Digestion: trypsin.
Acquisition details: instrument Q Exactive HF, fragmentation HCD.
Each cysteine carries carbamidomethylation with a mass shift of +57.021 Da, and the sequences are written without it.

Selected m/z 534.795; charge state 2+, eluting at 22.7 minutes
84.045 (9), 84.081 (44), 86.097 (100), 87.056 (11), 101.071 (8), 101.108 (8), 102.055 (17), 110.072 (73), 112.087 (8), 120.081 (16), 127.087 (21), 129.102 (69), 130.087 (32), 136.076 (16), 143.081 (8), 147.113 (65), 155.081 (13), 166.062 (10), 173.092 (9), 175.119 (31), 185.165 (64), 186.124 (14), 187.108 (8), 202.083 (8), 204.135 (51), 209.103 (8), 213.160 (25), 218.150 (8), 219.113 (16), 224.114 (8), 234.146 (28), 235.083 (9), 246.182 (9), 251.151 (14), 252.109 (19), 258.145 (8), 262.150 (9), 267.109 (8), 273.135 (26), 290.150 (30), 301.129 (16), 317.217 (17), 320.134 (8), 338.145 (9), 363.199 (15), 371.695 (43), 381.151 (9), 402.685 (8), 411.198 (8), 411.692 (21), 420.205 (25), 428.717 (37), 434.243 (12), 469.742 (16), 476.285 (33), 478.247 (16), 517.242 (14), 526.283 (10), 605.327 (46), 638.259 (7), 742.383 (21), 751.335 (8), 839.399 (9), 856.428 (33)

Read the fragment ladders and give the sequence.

Taking the precursor at m/z 534.795 with its charge of 2+, we get a neutral mass of 1067.575 Da.

y ions in order from the C-terminus, measured from water plus a proton (19.018):
y1 175.119: +156.101 = R
y2 262.150: +87.031 = S
y3 363.199: +101.049 = T
y4 476.285: +113.086 = L/I
y5 605.327: +129.042 = E
y6 742.383: +137.056 = H
y7 856.428: +114.045 = N
Last y -> MH+ (whole peptide): 212.15 = a gap consistent with L/I + V

These steps get as far as <212.15>NHELTSR, leaving the gaps open. L = Leu or Ile.

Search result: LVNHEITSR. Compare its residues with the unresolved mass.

212.15: LV, 212.152 by calculation
Total: 1067.572 Da calculated, 1067.575 Da from the precursor.

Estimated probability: 99%
Matched peaks: 175.119 -> y1 +R; 262.150 -> y2 +S; 363.199 -> y3 +T; 476.285 -> y4 +I; 605.327 -> y5 +E; 742.383 -> y6 +H; 371.695 -> y6^2+; 856.428 -> y7 +N; 428.717 -> y7^2+; 478.247 -> y8^2+ +V; 213.160 -> b2 +LV; 839.399 -> y7-NH3; 420.205 -> y7-NH3^2+; 469.742 -> y8-NH3^2+; 185.165 -> a2; 526.283 -> precursor-NH3^2+; 224.114 -> NH-CO internal; 252.109 -> NH internal; 267.109 -> HE internal; 381.151 -> NHE internal; 84.045 -> E-H2O immonium; 86.097 -> L/I immonium; 87.056 -> N immonium; 102.055 -> E immonium; 110.072 -> H immonium; 112.087 -> R-NH3 immonium